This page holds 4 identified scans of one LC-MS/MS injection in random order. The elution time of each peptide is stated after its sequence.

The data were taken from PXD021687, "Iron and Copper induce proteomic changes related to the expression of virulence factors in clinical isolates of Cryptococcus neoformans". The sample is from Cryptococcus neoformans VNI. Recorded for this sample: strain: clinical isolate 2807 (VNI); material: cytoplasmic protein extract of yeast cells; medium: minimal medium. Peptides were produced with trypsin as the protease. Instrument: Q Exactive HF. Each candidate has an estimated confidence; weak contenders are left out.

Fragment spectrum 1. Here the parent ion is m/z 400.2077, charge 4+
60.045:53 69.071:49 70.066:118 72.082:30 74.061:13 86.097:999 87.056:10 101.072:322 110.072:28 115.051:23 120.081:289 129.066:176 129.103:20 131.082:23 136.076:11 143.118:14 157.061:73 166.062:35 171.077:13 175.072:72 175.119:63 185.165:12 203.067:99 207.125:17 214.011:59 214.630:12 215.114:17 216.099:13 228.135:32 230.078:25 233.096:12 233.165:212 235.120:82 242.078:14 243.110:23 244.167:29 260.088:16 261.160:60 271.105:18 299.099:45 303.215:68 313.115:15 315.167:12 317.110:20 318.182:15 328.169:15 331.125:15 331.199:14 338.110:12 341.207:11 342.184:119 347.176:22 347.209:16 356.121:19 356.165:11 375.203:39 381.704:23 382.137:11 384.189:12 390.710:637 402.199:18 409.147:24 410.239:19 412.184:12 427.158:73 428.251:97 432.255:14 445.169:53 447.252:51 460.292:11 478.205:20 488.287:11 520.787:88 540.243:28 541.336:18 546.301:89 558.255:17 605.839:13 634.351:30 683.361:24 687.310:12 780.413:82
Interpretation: GASDGGIFIPHNEKR
Est. probability: 99%
Ion assignments:
mz,ion
86.097,Imm-L/I
390.710,y6²⁺
101.072,a2
120.081,Imm-F
233.165,IF-CO internal
129.066,b2
342.184,y5²⁺
70.066,Imm-P
203.067,SD internal
546.301,y4
520.787,y8²⁺
235.120,PH internal
780.413,y6
427.158,b6-H2O
175.072,SD-CO internal
303.215,y2
175.119,y1
261.160,IF internal
60.045,Imm-S
445.169,b6
447.252,y7²⁺
375.203,GGIF internal
228.135,GGI internal
634.351,y11²⁺
540.243,b7-H2O
110.072,Imm-H
230.078,DGG internal
683.361,y5
115.051,GG internal
381.704,y6-H2O²⁺
478.205,PHNE internal
317.110,SDGG internal
558.255,b7
207.125,PH-CO internal
260.088,SDG internal
331.125,b4
313.115,b4-H2O
318.182,GIF internal
242.078,SDG-H2O internal
432.255,y3
605.839,y10²⁺
216.099,b3
687.310,b8-H2O
87.056,Imm-N
Eluted at 37.8 min

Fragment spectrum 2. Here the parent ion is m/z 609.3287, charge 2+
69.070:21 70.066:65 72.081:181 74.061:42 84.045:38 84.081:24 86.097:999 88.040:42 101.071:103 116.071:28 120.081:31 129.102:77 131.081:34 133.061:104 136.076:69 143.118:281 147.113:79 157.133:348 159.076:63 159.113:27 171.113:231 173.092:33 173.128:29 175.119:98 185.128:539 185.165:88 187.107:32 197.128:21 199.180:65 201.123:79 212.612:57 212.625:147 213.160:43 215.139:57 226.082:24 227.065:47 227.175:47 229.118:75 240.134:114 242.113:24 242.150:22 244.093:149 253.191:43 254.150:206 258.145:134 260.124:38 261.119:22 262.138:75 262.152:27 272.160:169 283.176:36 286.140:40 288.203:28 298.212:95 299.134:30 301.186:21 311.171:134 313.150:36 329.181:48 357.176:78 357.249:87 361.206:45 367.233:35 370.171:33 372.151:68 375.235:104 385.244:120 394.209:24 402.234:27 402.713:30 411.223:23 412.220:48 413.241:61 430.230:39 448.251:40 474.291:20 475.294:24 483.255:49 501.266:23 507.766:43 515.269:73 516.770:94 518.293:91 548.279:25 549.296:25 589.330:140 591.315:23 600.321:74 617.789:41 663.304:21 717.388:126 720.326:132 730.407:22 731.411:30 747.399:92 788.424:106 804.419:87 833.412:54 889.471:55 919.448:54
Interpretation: ASLIIGDNATSR
Est. probability: 99%
Ion assignments:
mz,ion
86.097,Imm-L/I
254.150,b3-H2O
272.160,b3
720.326,y7
385.244,b4
175.119,y1
357.249,a4
600.321,precursor-H2O²⁺
159.076,b2
833.412,y8
88.040,Imm-D
74.061,Imm-T
286.140,IGD internal
260.124,ATS internal
367.233,b4-H2O
131.081,a2
262.152,y2
548.279,y5
242.113,ATS-H2O internal
663.304,y6
Likely interfering peptide: ALIDGPTTSVSR, charge 2, m/z 608.83; its peaks: b2 185.128, b3 298.212, b4 413.241, y4 448.251, y5 549.296, y7 747.399, y8 804.419, y9 919.448
Eluted at 55.0 min

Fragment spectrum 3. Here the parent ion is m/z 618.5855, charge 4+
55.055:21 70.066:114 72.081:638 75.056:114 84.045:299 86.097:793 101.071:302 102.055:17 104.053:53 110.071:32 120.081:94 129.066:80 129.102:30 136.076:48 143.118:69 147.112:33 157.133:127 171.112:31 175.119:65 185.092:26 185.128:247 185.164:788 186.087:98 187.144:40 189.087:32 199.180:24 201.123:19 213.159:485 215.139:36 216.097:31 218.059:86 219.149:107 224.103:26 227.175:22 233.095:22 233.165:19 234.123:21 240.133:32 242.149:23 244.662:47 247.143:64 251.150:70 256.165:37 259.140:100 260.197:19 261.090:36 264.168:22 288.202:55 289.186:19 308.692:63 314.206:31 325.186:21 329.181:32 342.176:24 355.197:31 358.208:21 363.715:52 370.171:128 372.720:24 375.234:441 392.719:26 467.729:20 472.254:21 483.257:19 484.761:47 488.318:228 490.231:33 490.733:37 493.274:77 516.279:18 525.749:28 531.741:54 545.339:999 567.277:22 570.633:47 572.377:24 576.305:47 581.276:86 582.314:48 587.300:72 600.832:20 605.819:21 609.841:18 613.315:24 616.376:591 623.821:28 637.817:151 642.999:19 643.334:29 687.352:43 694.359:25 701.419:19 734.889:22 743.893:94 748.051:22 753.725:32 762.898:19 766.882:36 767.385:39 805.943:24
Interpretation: VLTNLAHM[Oxidation]GSPHVLPSGQAGLSLR
Est. probability: 99%
Ion assignments:
mz,ion
545.339,y5
86.097,Imm-L/I
185.164,a2
72.081,Imm-V
616.376,y6
213.159,b2
375.234,y3
101.071,Imm-Q
84.045,Imm-Q-NH3
185.128,LA internal
488.318,y4
637.817,b12²⁺
370.171,PSGQ internal
157.133,LA-CO internal
70.066,Imm-P
186.087,GQ internal
743.893,b14²⁺
129.066,AG internal
493.274,y10²⁺
143.118,GL-CO internal
175.119,y1
308.692,y6²⁺
288.202,y2
104.053,Imm-M
363.715,y7-H2O²⁺
244.662,y4²⁺
484.761,y10-NH3²⁺
687.352,b13²⁺
187.144,LT-CO internal
215.139,LT internal
110.071,Imm-H
329.181,LTN internal
753.725,y22³⁺
171.112,GL internal
216.097,TN internal
314.206,b3
355.197,LPSG internal
643.334,b19³⁺ isotope
392.719,y8-NH3²⁺
185.092,SP internal
372.720,y7²⁺
242.149,AGL internal
734.889,b14-H2O²⁺
264.168,y5-H2O²⁺
358.208,y3-NH3
201.123,LS internal
642.999,b19³⁺
Eluted at 73.4 min

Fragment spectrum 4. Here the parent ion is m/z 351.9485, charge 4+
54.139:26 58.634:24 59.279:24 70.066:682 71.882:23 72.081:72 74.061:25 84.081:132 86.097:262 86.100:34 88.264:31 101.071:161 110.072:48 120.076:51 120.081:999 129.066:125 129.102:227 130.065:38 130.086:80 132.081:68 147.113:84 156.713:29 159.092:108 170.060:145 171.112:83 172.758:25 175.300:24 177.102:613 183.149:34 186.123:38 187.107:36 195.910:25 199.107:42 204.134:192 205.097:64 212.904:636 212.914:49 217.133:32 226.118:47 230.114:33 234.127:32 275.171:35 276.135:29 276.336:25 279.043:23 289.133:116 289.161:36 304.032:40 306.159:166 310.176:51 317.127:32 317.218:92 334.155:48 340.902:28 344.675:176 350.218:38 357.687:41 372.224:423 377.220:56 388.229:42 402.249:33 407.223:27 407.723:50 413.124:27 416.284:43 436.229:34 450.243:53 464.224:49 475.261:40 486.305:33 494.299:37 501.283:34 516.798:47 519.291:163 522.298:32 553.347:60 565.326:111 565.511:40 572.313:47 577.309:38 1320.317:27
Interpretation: AGFPTQHIHVIGK
Est. probability: 99%
Ion assignments:
mz,ion
120.081,Imm-F
70.066,Imm-P
177.102,GF-CO internal
86.097,Imm-L/I
129.102,y1-H2O
204.134,y2
101.071,a2
84.081,Imm-K-NH3
129.066,b2
565.326,y10²⁺
317.218,y3
147.113,y1
171.112,IG internal
130.086,y1-NH3
72.081,Imm-V
205.097,GF internal
553.347,y5
377.220,y10³⁺
464.224,PTQH internal
110.072,Imm-H
516.798,y9²⁺
416.284,y4
199.107,PT internal
577.309,PTQHI internal
186.123,y2-H2O
350.218,IHV internal
187.107,y2-NH3
402.249,y7²⁺
230.114,TQ internal
276.135,b3
74.061,y1²⁺
Eluted at 47.0 min